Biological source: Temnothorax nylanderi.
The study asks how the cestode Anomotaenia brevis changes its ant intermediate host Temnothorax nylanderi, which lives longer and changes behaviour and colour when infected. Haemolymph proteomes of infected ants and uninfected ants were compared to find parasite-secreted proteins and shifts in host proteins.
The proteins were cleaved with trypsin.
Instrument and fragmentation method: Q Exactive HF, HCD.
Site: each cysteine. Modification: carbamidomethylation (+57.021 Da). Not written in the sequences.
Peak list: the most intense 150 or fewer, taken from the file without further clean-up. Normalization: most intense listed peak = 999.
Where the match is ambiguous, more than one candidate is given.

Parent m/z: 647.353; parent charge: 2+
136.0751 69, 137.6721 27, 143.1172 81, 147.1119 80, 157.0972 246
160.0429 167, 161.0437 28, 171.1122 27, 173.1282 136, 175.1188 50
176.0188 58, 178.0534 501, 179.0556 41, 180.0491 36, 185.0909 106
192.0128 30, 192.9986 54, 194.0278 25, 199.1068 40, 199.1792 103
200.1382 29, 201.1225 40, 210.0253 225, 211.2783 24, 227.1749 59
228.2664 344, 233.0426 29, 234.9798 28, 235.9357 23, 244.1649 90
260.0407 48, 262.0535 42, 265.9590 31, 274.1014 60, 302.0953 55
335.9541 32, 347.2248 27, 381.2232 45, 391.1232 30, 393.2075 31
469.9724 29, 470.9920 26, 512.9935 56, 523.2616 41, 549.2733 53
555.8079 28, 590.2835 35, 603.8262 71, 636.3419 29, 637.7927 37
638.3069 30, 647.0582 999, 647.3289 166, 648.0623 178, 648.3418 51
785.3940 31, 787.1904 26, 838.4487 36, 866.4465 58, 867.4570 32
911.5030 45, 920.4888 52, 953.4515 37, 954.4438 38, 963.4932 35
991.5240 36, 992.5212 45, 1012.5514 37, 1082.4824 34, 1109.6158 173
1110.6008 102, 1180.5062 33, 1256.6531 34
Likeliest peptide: SPPTFGNLVHPK
Chance of being right: 0.99
PTMs: none | Chemical formula: C60H92N16O16 | Neutral mass: 1292.691 Da
Ions assigned: 147.1119 [y1]; 244.1649 [y2]; 381.2232 [y3]; 911.5030 [y8]; 1012.5514 [y9]; 1109.6158 [y10]; 603.8262 [y11 2+]; 185.0909 [b2]; 157.0972 [a2]